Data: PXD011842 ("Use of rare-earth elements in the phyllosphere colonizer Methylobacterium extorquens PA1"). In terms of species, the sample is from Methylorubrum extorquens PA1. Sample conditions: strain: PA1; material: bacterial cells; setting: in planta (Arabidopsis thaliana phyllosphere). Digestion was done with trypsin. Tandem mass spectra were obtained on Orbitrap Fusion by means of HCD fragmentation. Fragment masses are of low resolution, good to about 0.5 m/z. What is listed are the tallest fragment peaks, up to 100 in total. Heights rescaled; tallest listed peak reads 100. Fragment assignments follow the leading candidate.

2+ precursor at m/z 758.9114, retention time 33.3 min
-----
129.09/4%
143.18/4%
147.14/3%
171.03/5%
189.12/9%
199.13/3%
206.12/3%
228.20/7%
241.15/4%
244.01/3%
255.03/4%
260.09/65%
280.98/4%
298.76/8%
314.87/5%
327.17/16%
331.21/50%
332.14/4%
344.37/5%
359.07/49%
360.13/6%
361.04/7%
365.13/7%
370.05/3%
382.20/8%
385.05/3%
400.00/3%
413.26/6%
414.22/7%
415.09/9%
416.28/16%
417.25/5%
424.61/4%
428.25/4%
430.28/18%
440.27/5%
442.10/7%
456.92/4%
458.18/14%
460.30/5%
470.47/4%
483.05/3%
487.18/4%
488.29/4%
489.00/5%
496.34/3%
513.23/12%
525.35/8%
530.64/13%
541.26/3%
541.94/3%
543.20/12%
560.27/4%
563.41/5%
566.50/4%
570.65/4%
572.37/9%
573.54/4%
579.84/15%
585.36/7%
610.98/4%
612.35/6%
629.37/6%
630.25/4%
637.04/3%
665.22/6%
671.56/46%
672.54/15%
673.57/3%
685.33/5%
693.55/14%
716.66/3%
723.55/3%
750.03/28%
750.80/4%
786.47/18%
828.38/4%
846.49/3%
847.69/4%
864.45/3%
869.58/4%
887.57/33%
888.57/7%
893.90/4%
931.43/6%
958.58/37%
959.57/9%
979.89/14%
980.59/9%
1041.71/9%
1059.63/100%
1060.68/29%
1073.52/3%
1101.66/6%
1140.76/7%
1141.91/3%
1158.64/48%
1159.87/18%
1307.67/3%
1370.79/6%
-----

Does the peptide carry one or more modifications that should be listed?
None.

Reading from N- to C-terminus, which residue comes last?
The residue is lysine (K).

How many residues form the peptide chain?
It has 15 residues.

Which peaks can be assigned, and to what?
y10 at 1059.63 | b3 at 260.09 | a4 at 331.21 | b4 at 359.07 | y11 at 1158.64 | y6 at 671.56 | y9 at 958.58 | y8 at 887.57 | y10 isotope at 1060.68 | precursor-18^2+ at 750.03 | a5 at 430.28 | y7 at 786.47 | y4 at 416.28 | y6 isotope at 672.54 | y11^2+ at 579.84 | y14^2+ at 693.55 | b5 at 458.18 | y10^2+ at 530.64 | y5 at 572.37 | y9 isotope at 959.57 | b2 at 189.12 | y8 isotope at 888.57 | y11-18 at 1140.76 | b14 at 1370.79 | b7-18 at 612.35 | y12^2+ at 629.37 | b4 isotope at 360.13 | b11 at 1101.66 | y4 isotope at 417.25 | b2-18 at 171.03 | b5-18 at 440.27 | y1-18 at 129.09 | y8-18 at 869.58 | y5 isotope at 573.54 | b9-18 at 828.38 | b6-18 at 541.26 | y11-18 isotope at 1141.91 | b9 at 846.49 | y1 at 147.14

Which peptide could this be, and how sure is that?
1. MGAVVTATDVRPATK: 99%

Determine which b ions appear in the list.
b2, b3, b4, b5, b9, b11 and b14.